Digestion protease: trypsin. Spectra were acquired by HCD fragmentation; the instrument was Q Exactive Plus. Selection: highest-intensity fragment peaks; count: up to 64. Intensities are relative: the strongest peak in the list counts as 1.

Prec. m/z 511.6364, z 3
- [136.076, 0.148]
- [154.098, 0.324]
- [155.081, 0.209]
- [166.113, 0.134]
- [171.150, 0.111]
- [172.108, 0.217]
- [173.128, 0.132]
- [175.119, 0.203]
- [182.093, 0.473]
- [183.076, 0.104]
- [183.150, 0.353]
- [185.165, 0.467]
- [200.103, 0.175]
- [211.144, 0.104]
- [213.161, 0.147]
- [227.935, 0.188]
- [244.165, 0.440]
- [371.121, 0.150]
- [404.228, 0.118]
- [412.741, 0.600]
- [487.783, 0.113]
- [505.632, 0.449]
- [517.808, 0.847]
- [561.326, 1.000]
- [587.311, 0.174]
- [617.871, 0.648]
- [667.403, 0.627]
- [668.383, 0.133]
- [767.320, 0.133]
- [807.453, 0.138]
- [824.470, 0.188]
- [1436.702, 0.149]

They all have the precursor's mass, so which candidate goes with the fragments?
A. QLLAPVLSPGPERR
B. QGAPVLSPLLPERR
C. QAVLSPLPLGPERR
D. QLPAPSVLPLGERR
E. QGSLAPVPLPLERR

(C)
The counts of b and y ions that match are 2 for A, 2 for B, 9 for C, 2 for D and 2 for E.

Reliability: firm, 99%
Peaks accounted for: 175.119: y1 | 166.113: y2 2+ | 824.470: y7 | 412.741: y7 2+ | 517.808: y9 2+ | 561.326: y10 2+ | 617.871: y11 2+ | 667.403: y12 2+ | 200.103: b2 | 807.453: y7-NH3 | 404.228: y7-NH3 2+ | 182.093: b2-H2O | 183.076: b2-NH3 | 172.108: a2 | 505.632: parent-H2O 3+ | 155.081: int(GP) | 183.150: int(PL-CO) | 185.165: int(VL-CO) | 211.144: int(PL) | 213.161: int(VL)